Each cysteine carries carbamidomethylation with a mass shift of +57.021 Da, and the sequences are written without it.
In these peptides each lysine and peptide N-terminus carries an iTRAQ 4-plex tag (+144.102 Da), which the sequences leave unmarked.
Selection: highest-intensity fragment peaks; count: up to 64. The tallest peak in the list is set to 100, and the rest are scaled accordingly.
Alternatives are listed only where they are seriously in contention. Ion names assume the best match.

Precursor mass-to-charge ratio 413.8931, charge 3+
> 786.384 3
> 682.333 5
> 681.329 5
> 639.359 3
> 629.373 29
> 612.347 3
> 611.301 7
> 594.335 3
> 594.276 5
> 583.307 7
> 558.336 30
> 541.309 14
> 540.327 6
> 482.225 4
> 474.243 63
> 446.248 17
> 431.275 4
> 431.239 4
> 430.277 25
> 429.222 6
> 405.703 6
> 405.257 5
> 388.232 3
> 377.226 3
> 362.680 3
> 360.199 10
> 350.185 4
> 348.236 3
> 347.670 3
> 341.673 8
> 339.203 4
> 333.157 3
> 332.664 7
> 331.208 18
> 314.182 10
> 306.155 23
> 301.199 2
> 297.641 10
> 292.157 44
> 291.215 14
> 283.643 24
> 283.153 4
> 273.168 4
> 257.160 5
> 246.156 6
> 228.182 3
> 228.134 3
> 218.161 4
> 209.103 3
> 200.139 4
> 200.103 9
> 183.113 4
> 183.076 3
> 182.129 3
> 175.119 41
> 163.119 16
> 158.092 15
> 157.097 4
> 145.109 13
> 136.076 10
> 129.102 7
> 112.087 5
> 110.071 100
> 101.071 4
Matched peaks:
175.119	y1
331.208	y3
430.277	y4
558.336	y5
629.373	y6
246.156	b1
360.199	b2
474.243	b3
611.301	b4
306.155	b4++
682.333	b5
341.673	b5++
405.703	b6++
158.092	y1-NH3
257.160	y2-NH3
314.182	y3-NH3
541.309	y5-NH3
612.347	y6-NH3
594.276	b4-NH3
297.641	b4-NH3++
332.664	b5-H2O++
333.157	b5-NH3++
218.161	a1
446.248	a3
583.307	a4
129.102	int VG-CO
157.097	int VG
200.103	int AQ
200.139	int QV-CO
209.103	int HA
228.134	int QV
101.071	imm(Q)
110.071	imm(H)
112.087	imm(R-NH3)
145.109	whole tag
Possible peptides: {"TNNHAQVGVR": "high, 99%"}
Formula: C48[13C]3H86N19[15N]O16 | Calculated mass: 1238.6602 Da | Matched intensity: 73% | Bonds covered: 8 of 9 | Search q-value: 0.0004 | Observed mass: 1238.657 Da | Termini: one end was not made by the enzyme | Order not fixed by the main ion series: G8-V9

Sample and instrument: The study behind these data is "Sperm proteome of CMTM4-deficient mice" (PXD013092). The sample was prepared from Mus musculus. Sample details: material: sperm; itraq mix: Cmtm4 knockout and wild type. Digestion protease: trypsin. Instrument | Q Exactive.